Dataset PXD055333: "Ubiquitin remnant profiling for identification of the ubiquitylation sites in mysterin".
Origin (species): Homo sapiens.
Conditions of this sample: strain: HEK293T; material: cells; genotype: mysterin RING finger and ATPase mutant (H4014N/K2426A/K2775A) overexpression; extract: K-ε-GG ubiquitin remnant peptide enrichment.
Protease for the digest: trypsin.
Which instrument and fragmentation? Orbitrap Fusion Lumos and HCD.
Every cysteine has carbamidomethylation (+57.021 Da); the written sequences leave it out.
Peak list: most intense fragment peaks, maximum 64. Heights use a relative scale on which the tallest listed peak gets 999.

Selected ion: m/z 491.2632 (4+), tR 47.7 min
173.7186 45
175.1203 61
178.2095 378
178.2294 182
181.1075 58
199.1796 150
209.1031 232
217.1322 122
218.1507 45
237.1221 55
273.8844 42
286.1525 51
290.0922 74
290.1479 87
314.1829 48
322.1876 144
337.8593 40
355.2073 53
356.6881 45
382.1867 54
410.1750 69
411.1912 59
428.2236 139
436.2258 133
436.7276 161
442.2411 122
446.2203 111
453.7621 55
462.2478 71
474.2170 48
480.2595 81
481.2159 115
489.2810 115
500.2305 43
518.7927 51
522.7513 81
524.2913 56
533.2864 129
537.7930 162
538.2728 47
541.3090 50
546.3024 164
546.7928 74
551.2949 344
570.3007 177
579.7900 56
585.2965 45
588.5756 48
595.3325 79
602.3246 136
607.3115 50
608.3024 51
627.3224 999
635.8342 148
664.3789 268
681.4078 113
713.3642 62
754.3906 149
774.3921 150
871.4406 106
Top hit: AHLGTALK(+114.04)ANPFGGASHAK
Est. probability: 99%
Modified residues: a diglycine remnant of ubiquitin on K8
Elemental formula: C86H136N28O25
Monoisotopic mass: 1961.0231 Da
Backbone bonds with an ion: 14 of 18
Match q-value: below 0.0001
From protein: Small ribosomal subunit protein uS12 (RPS23, P62266)
Protein positions: 30-48
Organism: Homo sapiens
Fragment matches:
mz,ion
627.3224,y7
551.2949,b6
664.3789,b7
209.1031,b2
570.3007,y6
546.3024,b10(2+)
537.7930,b10-17(2+)
774.3921,y8
322.1876,b3
428.2236,internal K(+114.04)AN
436.2258,y9(2+)
533.2864,b6-18
442.2411,y4
489.2810,b9(2+)
871.4406,y9
480.2595,b5
462.2478,b5-18
181.1075,a2
453.7621,b8(2+)
355.2073,y3
541.3090,internal LK(+114.04)AN
314.1829,internal K(+114.04)A
218.1507,y2